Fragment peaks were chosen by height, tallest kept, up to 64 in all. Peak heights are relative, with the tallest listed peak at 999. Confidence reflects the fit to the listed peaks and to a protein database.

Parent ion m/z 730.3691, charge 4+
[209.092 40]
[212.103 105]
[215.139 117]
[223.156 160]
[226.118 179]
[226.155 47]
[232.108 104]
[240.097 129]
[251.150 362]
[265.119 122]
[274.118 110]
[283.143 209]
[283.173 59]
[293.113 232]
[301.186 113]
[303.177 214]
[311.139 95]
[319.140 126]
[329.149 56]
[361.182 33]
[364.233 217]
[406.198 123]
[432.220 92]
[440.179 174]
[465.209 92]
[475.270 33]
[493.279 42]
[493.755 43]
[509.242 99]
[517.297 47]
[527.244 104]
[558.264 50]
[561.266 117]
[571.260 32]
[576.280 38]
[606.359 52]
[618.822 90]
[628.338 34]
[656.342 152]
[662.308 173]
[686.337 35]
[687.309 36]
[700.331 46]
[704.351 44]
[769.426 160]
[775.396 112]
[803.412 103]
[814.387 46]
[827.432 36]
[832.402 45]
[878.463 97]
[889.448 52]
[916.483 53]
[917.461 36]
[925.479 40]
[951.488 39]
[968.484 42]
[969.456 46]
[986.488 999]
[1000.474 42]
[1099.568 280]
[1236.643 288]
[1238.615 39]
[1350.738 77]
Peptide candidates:
* (cam)-FNKEQQNAFYEILHLPNLTEEQR, probability 70%
* anything else, probability 30%
Precursor neutral mass: 2917.447 Da
Annotated peaks: 212.103: int PN, 215.139: int LT, 223.156: int LH-CO, 251.150: int LH, 265.119: int YE-CO, 283.143: int FY-CO, 293.113: int YE, 303.177: y2, 311.139: int FY, 319.140: b2, 364.233: int ILH, 406.198: int YEI, 432.220: y3, 465.209: b7-NH3++, 493.279: int EILH, 493.755: y8++, 509.242: b8++, 558.264: b4-H2O, 561.266: y4, 576.280: b4, 618.822: y10++, 662.308: y5, 686.337: b5-H2O, 687.309: b5-NH3, 775.396: y6, 814.387: b6-H2O, 832.402: b6, 889.448: y7, 951.488: y15++, 968.484: y8-H2O, 969.456: y8-NH3, 986.488: y8, 1099.568: y9, 1236.643: y10

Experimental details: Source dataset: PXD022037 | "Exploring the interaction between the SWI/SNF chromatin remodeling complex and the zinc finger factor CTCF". The material is from Homo sapiens. Conditions of this sample: strain: WiT49; material: cell lysate immunoprecipitate; genotype: CTCF overexpression; treatment: anti-CTCF immunoprecipitation; lysate pretreatment: none. Digestion of the proteins employed trypsin. Mass spectrometer: Q Exactive HF. Fragmentation method: HCD.